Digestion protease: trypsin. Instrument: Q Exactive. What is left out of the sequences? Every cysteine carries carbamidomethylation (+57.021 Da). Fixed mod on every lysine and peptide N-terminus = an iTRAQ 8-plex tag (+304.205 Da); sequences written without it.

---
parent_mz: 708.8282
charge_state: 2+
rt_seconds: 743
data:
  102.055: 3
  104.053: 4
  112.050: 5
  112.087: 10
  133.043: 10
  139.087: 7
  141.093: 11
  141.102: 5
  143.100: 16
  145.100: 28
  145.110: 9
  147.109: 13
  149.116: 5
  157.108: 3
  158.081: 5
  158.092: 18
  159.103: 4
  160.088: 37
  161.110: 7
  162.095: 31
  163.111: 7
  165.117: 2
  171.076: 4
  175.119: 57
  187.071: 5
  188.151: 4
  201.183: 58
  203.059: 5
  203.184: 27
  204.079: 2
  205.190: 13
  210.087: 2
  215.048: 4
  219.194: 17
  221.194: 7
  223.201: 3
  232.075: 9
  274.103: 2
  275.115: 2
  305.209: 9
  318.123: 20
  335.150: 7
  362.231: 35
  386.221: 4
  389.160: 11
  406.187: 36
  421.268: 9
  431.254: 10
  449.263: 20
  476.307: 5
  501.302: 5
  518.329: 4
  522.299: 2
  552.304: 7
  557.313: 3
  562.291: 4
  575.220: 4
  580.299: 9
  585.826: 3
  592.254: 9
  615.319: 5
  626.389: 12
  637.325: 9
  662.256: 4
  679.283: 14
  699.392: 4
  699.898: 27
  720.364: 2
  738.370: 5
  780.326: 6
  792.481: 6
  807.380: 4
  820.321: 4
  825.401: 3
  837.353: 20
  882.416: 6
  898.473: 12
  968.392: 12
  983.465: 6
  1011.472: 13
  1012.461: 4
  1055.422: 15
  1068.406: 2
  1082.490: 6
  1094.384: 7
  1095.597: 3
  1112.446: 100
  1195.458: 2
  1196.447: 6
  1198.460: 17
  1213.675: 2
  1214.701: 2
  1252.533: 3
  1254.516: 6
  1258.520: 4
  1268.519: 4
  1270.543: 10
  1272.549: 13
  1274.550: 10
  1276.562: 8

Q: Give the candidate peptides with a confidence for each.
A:
  GSMGTSGEACR (confidence 99%)

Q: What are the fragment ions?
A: y1 = 175.119 | y3 = 406.187 | b1 = 362.231 | y8 = 837.353 | b2 = 449.263 | y2-NH3 = 318.123 | y1-NH3 = 158.092 | y10 = 1055.422 | y6 = 679.283 | b8 = 1011.472 | y9 = 968.392 | y3-NH3 = 389.160 | Imm-C(cam) = 133.043 | Imm-R-NH3 = 112.087 | b2-H2O = 431.254 | b4 = 637.325 | y5 = 592.254 | a2 = 421.268 | b3 = 580.299 | y2 = 335.150 | a3 = 552.304 | b7 = 882.416 | y7 = 780.326 | b9 = 1082.490 | b5 = 738.370 | Imm-M = 104.053 | y5-NH3 = 575.220 | y8-NH3 = 820.321 | y6-NH3 = 662.256 | b3-H2O = 562.291 | Imm-E = 102.055 | b6 = 825.401 | y1-H2O = 157.108 | internal SGE = 274.103 | b5-H2O = 720.364

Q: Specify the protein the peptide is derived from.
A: Basement membrane-specific heparan sulfate proteoglycan core protein (HSPG2, P98160), residues 883 to 893.

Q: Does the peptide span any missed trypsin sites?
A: Zero missed sites.

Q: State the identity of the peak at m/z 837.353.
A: m/z 837.353 represents y8, namely the last 8 residues (GTSGEACR), charge 1+.

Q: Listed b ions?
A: b1, b2, b3, b4, b5, b6, b7, b8 and b9.